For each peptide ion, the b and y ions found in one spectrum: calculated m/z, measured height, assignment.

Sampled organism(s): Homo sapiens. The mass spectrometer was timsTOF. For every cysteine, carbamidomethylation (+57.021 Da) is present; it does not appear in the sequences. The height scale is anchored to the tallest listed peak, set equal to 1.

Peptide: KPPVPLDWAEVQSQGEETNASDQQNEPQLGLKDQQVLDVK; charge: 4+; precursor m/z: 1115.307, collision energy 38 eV
502.782,1.00 = b9^2
1442.202,0.98 = y26^2
1141.585,0.95 = y20^2
680.867,0.87 = b12^2
1234.125,0.85 = y22^2
567.303,0.76 = b10^2
881.444,0.75 = b16^2
1318.117,0.64 = b24^2
678.398,0.62 = y12^2
1098.069,0.61 = y19^2
1284.649,0.56 = y23^2
747.440,0.54 = b7
1413.691,0.49 = y25^2
1089.029,0.43 = b20^2
788.412,0.33 = b14^2
1232.667,0.32 = b11
945.965,0.31 = b17^2
1004.556,0.27 = b9
1133.599,0.24 = b10
976.526,0.17 = y17^2

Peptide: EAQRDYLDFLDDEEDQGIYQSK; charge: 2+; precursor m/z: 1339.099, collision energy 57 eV
525.267,1.00 = y4
362.203,0.85 = y3
823.431,0.65 = y7
638.351,0.55 = y5
763.337,0.50 = b6
938.458,0.47 = y8
1196.543,0.47 = y10
876.421,0.45 = b7
1426.597,0.21 = y12
1481.654,0.19 = b12

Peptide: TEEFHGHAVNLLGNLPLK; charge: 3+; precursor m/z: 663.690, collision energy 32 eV
879.986,1.00 = y16^2
360.140,0.91 = b3
673.401,0.78 = y13^2
455.196,0.76 = b8^2
641.398,0.74 = y6
754.482,0.64 = y7
504.730,0.58 = b9^2
561.752,0.56 = b10^2
815.465,0.49 = y15^2
644.267,0.48 = b5
701.289,0.47 = b6
470.334,0.45 = y4
741.931,0.44 = y14^2
357.250,0.42 = y3
507.209,0.40 = b4
838.348,0.40 = b7
760.368,0.36 = b14^2
1235.580,0.33 = b11
867.566,0.32 = y8
981.609,0.31 = y9
1008.453,0.31 = b9
644.890,0.30 = y12^2
584.377,0.29 = y5
674.836,0.29 = b12^2
1080.678,0.28 = y10
1122.496,0.22 = b10
909.385,0.13 = b8
618.294,0.12 = b11^2
419.678,0.12 = b7^2

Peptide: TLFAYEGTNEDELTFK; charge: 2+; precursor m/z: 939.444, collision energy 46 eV
362.207,1.00 = b3
433.245,0.93 = b4
725.350,0.60 = b6
881.425,0.60 = y7
1153.537,0.49 = y10
294.181,0.41 = y2
782.372,0.41 = b7
883.420,0.39 = b8
637.356,0.36 = y5
1096.516,0.35 = y9
995.468,0.26 = y8
1282.580,0.15 = y11

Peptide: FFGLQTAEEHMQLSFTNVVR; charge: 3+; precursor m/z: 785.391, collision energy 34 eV
881.433,1.00 = y15^2
810.380,0.80 = b14^2
894.436,0.72 = b8
580.772,0.69 = b10^2
822.447,0.61 = y7
295.144,0.57 = b2
945.462,0.52 = y16^2
666.348,0.51 = y11^2
765.393,0.51 = b7
730.869,0.50 = y12^2
593.308,0.49 = b5
1063.589,0.49 = y9
465.250,0.44 = b4
766.864,0.41 = b13^2
694.356,0.40 = b6
1104.049,0.40 = y19^2
830.909,0.35 = y14^2
1002.004,0.32 = y17^2
795.391,0.28 = y13^2
883.914,0.28 = b15^2
1194.630,0.26 = y10
352.166,0.25 = b3
735.415,0.24 = y6
935.531,0.24 = y8
1030.515,0.18 = y18^2

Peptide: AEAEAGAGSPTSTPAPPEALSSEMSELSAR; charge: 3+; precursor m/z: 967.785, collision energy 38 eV
1151.547,1.00 = y23^2
802.385,0.81 = y15^2
446.272,0.72 = y4
886.430,0.66 = y17^2
575.315,0.44 = y5
1298.586,0.40 = b15
1130.496,0.35 = b13
472.204,0.34 = b5
662.347,0.32 = y6
1096.494,0.30 = y10
657.284,0.21 = b8
744.316,0.17 = b9
1009.462,0.17 = y9
1029.448,0.07 = b12

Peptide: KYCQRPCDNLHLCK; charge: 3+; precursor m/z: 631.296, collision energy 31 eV
668.300,1.00 = b10^2
720.845,0.99 = y11^2
882.392,0.91 = y13^2
292.166,0.83 = b2
736.830,0.81 = b11^2
670.370,0.78 = y5
307.143,0.65 = y2
800.861,0.64 = y12^2
784.413,0.62 = y6
873.387,0.50 = b13^2
557.286,0.48 = y4
793.372,0.46 = b12^2
420.228,0.27 = y3

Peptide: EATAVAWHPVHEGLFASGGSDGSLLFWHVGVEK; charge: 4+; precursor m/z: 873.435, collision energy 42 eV
501.264,1.00 = y8^2
557.806,0.76 = y9^2
749.875,0.71 = b14^2
858.928,0.68 = b16^2
1001.520,0.62 = y8
1082.047,0.61 = y21^2
1053.536,0.53 = y20^2
1132.522,0.50 = b23^2
531.314,0.47 = y5
854.452,0.46 = y7
686.375,0.41 = y12^2
373.172,0.40 = b4
472.240,0.40 = b5
276.155,0.38 = y2
866.416,0.28 = b8
1313.158,0.24 = y25^2
1114.604,0.23 = y9
668.373,0.22 = y6
1245.606,0.08 = b25^2